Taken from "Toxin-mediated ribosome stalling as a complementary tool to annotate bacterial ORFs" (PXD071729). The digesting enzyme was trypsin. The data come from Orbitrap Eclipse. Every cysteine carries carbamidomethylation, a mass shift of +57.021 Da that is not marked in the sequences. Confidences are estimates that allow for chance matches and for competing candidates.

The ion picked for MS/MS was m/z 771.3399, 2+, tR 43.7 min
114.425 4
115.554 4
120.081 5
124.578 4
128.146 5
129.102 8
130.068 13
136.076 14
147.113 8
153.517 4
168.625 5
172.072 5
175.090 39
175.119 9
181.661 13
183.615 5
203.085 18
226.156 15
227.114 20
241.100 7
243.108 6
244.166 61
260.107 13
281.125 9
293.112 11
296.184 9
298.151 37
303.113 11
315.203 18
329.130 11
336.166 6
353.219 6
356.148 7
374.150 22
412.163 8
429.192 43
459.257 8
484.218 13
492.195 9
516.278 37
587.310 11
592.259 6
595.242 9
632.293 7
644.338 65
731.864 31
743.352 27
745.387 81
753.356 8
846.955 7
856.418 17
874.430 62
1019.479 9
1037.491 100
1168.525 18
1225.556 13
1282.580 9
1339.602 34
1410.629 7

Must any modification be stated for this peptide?
No reportable modification.

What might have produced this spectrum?
MAGGGMYETGAGGSAPK (prob. 99%)

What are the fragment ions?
{"147.11": "y1+", "244.17": "y2+", "315.20": "y3+", "459.26": "y5+", "516.28": "y6+", "587.31": "y7+", "644.34": "y8+", "745.39": "y9+", "874.43": "y10+", "1037.49": "y11+", "1168.53": "y12+", "1225.56": "y13+", "1282.58": "y14+", "1339.60": "y15+", "1410.63": "y16+", "203.09": "b2+", "260.11": "b3+", "374.15": "b5+", "129.10": "y1-H2O+", "226.16": "y2-H2O+", "856.42": "y10-H2O+", "1019.48": "y11-H2O+", "175.09": "a2+", "172.07": "int. GGG", "243.11": "int. AGGG", "293.11": "int. YE", "303.11": "int. GGGM", "136.08": "immonium Y"}

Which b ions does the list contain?
b2, b3 and b5.